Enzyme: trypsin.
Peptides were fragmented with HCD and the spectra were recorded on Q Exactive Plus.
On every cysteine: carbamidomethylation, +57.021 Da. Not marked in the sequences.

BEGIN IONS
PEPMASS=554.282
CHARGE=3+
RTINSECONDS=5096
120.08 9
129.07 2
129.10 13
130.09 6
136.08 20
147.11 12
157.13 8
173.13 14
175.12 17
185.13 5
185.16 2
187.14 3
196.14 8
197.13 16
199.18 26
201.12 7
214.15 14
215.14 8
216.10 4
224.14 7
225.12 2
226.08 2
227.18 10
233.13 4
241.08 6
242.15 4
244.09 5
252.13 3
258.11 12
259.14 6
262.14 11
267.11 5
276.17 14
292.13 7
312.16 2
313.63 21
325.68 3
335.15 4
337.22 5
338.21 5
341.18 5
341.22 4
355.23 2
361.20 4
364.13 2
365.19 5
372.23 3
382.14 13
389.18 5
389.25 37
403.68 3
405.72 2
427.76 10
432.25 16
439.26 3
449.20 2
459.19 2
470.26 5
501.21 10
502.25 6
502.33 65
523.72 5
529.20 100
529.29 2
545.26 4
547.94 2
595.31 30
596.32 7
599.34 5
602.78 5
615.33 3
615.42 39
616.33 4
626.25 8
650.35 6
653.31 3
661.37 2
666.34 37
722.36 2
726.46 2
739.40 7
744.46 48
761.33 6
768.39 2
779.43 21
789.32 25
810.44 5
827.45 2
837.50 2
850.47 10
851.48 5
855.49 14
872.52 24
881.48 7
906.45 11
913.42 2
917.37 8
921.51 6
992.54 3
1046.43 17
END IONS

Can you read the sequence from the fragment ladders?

The 3+ precursor at m/z 554.282 corresponds to a neutral mass of 1659.824 Da.

y ladder (C-terminus first), start = water + proton (19.018):
y1 175.12: +156.10 = R
y2 276.17: +101.05 = T
y3 389.25: +113.08 = L/I
y4 502.33: +113.08 = L/I
y5 615.42: +113.09 = L/I
y6 744.46: +129.04 = E
y7 872.52: +128.06 = Q
Step from the final y ion to the whole peptide (MH+): 788.31 = a gap, not read here

The b series goes from the N-terminus, and its starting value is a proton (1.007):
b2 267.11: +266.10 = a gap that fits E + H (order open)
b3 382.14: +115.03 = D
b4 529.20: +147.06 = F
b6 789.32: +260.12 = a gap that fits L/I + M(+15.99), or P + Y (order open)
b7 917.37: +128.05 = Q
b8 1046.43: +129.06 = E

From these steps alone: [266.10]DF[260.12]QELLLTR. Read L as L or I.

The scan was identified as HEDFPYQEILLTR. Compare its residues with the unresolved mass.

HE weighs 266.102, for the gap of 266.10.
PY weighs 260.116, for the gap of 260.12.
Peptide mass: 1659.826 Da (calculated).

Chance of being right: 99%
Ion assignments: 529.20 (b(4)); 502.33 (y(4)); 744.46 (y(6)); 615.42 (y(5)); 389.25 (y(3)); 199.18 (int(IL-28)); 789.32 (b(6)); 872.52 (y(7)); 313.63 (b(5)(2+)); 136.08 (immonium Y); 1046.43 (b(8)); 175.12 (y(1)); 197.13 (int(LT-18)); 276.17 (y(2)); 855.49 (y(7)-17); 382.14 (b(3)); 258.11 (int(QE)); 227.18 (int(IL)); 427.76 (y(7)-18(2+)); 501.21 (a(4)); 120.08 (immonium F); 917.37 (b(7)); 215.14 (int(LT)); 292.13 (int(YQ)); 761.33 (a(6)); 259.14 (y(2)-17); 267.11 (b(2)); 389.18 (int(PYQ)); 523.72 (b(8)(2+)); 372.23 (y(3)-17); 187.14 (int(LT-28)); 364.13 (b(3)-18); 459.19 (b(7)(2+)); 726.46 (y(6)-18)